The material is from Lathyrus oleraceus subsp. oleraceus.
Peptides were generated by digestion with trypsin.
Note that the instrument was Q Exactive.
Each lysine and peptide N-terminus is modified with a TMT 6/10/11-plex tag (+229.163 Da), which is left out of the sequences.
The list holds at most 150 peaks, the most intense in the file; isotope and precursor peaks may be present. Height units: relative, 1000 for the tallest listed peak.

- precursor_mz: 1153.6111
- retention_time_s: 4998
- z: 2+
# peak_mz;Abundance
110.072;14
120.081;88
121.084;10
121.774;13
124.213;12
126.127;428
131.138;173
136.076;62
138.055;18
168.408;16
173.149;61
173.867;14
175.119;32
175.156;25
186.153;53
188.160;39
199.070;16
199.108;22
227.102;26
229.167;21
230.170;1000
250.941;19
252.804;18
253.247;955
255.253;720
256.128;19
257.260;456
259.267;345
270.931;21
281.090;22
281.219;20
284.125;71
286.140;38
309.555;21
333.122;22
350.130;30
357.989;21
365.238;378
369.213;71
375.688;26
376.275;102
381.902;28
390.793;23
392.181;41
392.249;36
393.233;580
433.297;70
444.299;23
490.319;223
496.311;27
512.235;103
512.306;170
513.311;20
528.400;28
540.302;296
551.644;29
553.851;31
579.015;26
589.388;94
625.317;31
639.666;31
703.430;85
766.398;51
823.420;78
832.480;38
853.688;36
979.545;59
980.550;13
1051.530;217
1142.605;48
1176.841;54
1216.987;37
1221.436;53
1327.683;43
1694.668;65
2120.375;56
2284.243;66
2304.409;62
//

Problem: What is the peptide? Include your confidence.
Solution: YFPEGIDIYFENVGGK
Probability: 0.99

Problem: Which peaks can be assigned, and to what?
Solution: y1 = 376.28, y2 = 433.30, y3 = 490.32, y4 = 589.39, y5 = 703.43, y6 = 832.48, y7 = 979.55, y8 = 1142.61, b1 = 393.23, b2 = 540.30, b4 = 766.40, b5 = 823.42, b7 = 1051.53, b9 = 1327.68, a1 = 365.24, a2 = 512.31, internal-PEG = 284.13, internal-GID = 286.14, internal-DIY = 392.18, internal-PEGID = 512.24, internal-PEGIDI = 625.32, imm. F = 120.08, imm. Y = 136.08, intact tag = 230.17, reporter = 126.13, reporter = 131.14, imm. F+i = 121.08, a2+i = 513.31, y7+i = 980.55

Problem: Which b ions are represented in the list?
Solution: b1, b2, b4, b5, b7 and b9.